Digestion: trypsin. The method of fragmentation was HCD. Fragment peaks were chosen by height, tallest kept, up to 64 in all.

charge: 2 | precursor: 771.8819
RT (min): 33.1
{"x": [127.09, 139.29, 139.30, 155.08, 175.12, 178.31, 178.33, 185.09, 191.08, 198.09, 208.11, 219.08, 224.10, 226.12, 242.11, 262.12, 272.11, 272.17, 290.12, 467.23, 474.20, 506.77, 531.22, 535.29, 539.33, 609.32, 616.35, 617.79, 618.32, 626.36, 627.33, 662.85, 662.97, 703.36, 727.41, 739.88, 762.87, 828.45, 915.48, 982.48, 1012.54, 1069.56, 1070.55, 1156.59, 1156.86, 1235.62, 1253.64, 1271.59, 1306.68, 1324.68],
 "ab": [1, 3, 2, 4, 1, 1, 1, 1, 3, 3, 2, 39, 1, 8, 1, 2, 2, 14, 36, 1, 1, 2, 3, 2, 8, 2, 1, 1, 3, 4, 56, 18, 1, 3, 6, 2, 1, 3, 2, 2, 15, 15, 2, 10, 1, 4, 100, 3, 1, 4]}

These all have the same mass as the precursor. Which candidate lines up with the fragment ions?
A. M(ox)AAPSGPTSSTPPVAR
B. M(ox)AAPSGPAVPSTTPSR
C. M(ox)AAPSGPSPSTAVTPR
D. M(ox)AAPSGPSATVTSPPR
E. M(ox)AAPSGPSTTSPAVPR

M(ox)AAPSGPSTTSPAVPR (E). For the b and y ions, the match counts are 17 for A, 16 for B, 18 for C, 18 for D and 21 for E.

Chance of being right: 0.99
Labelled peaks:
y13 1253.64
y13²⁺ 627.33
b2 219.08
b3 290.12
y14²⁺ 662.85
y10 1012.54
y11 1069.56
y2 272.17
y12 1156.59
y5 539.33
b3-CH4SO 226.12
y7 727.41
y6 626.36
y14 1324.68
b2-CH4SO 155.08
y13-H2O 1235.62
y8 828.45
a2 191.08
y13-H2O²⁺ 618.32
b14 1271.59
b6 531.22
p-CH4SO²⁺ 739.88
y9 915.48
y10²⁺ 506.77
a3 262.12
b3-H2O 272.11
y11²⁺ 535.29
internal PS 185.09
internal PSG 242.11
p-H2O²⁺ 762.87
y1 175.12
y14-H2O 1306.68
b5 474.20
internal PSG-H2O 224.10